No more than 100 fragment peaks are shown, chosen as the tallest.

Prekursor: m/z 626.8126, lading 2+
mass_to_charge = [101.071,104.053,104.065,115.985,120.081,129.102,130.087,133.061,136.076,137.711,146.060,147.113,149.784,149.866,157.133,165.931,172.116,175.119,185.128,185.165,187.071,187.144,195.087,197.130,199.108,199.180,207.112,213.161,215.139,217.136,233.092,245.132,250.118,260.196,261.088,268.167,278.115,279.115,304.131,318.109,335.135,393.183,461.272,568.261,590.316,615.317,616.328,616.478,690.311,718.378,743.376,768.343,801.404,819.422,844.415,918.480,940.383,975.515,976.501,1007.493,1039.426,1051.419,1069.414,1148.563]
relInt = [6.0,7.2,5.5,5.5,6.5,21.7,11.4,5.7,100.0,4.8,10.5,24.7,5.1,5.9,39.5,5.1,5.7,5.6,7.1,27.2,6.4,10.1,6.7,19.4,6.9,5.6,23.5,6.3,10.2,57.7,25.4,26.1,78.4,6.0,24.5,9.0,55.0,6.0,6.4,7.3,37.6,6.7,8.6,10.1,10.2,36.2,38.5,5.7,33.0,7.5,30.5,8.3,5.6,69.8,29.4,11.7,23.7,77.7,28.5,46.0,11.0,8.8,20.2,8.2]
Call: NYGVTQESNLK
Match confidence: 99%
PTMs: none
Elemental formula: C53H85N15O20
Error: +0.9 ppm
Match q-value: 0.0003
Measured neutral mass: 1251.611 Da
Labelled peaks: [(101.07, "imm. Q"), (129.10, "y(1)-H2O+"), (130.09, "y(1)-NH3+"), (136.08, "imm. Y"), (147.11, "y(1)+"), (250.12, "a(2)+"), (260.20, "y(2)+"), (261.09, "b(2)-NH3+"), (278.12, "b(2)+"), (318.11, "b(3)-NH3+"), (335.14, "b(3)+"), (461.27, "y(4)+"), (590.32, "y(5)+"), (718.38, "y(6)+"), (801.40, "y(7)-H2O+"), (819.42, "y(7)+"), (918.48, "y(8)+"), (975.52, "y(9)+")]

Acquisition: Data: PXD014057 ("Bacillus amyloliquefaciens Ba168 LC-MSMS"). The sample was taken from Bacillus amyloliquefaciens. Recorded for this sample: strain: Ba168 (CGMCC 6462); material: culture supernatant proteins; medium: inorganic nitrogen medium (glucose, ammonium sulfate); time: 72 h; extract: ammonium sulfate precipitate, tryptic digest. The peptides come from proteins digested with trypsin. Source instrument: Q Exactive.